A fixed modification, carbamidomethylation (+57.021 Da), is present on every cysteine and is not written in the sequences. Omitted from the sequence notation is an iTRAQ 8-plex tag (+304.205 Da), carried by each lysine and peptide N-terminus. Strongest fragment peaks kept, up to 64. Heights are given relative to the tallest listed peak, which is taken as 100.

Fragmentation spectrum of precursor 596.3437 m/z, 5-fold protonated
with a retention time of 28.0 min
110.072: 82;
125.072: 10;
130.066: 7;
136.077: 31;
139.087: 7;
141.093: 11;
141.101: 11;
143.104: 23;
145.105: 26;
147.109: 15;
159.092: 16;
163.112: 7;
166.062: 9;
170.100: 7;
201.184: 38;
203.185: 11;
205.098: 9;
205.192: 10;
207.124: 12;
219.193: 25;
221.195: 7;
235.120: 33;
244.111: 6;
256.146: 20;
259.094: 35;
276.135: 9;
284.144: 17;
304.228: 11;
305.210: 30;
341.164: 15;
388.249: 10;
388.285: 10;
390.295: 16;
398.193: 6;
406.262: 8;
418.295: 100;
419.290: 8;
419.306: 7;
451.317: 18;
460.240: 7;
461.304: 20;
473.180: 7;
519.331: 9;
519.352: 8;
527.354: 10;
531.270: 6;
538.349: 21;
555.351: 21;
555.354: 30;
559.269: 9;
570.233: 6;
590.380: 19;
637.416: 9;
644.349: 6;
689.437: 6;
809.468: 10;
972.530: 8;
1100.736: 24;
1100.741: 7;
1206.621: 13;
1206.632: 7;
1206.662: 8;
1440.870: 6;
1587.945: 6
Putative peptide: LHLKPWGFALPHYGDVSK 99%
Modifications: only the fixed ones
Elemental formula: C121[13C]21H217N34[15N]3O32
Error: -9.6 ppm
Explained intensity: 43%
Bond coverage: 11 of 17
Neutral mass: 2976.682 Da
Stretches of unproven order: L3-K4, P5-G7, A9-L10, P11-H12, G14-D15
Identified fragments:
- 451.32: y1+
- 538.35: y2+
- 637.42: y3+
- 809.47: y5+
- 972.53: y6+
- 1206.63: y8+
- 418.30: b1+
- 555.35: b2+
- 1100.74: b4+
- 1440.87: b7+
- 1587.95: b8+
- 390.30: a1+
- 527.35: a2+
- 276.14: int GFA
- 473.18: int HYGD
- 559.27: int PWGFA
- 570.23: int PHYGD
- 110.07: Imm-H
- 136.08: Imm-Y
- 159.09: Imm-W
- 305.21: whole tag

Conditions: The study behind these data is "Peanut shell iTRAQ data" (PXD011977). Taxon: Arachis hypogaea. Protein digestion was performed with trypsin. Acquired on TripleTOF 5600.